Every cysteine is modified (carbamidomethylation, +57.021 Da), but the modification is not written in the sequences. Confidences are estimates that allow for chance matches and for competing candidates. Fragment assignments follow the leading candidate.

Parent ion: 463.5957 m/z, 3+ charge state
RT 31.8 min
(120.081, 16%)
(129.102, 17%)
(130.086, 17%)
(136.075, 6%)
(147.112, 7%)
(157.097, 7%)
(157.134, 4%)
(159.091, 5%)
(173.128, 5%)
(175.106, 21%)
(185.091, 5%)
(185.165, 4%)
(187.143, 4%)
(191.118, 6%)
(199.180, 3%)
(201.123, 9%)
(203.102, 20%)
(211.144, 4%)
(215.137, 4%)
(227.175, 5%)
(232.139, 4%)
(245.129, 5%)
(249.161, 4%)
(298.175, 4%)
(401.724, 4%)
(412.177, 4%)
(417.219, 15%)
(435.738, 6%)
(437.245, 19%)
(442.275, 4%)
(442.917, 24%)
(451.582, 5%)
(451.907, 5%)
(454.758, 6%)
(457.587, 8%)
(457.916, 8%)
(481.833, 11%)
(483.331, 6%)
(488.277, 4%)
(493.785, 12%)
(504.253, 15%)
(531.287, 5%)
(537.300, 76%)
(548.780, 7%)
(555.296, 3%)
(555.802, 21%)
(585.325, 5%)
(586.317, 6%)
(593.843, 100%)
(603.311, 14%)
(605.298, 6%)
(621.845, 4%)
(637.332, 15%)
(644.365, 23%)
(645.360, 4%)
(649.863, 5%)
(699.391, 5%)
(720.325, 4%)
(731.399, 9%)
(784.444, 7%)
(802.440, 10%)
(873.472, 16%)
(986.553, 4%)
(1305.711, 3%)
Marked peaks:
  488.277 y4
  603.311 y5 +D
  731.399 y6 +K
  802.440 y7 +A
  401.724 y7++
  873.472 y8 +A
  437.245 y8++
  986.553 y9 +I
  493.785 y9++
  537.300 y10++ +S
  593.843 y11++ +I
  644.365 y12++ +T
  203.102 b2 +TT
  585.325 y11-NH3++
  185.091 b2-H2O
  298.175 b3-H2O
  175.106 a2
  457.587 p-H2O+++
  457.916 p-NH3+++
  173.128 IS-CO internal
  187.143 TI-CO internal
  201.123 IS internal
  215.137 TI internal
Peptide call: TTISIAAKDALER 0.99
Molecular formula: C59H105N17O21
Calculated monoisotopic mass: 1387.7671 Da
Backbone bonds with an ion: 9 of 12

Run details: Recorded for this sample: run type: standard. Dissociation method: HCD. The sample consists of synthetic peptides.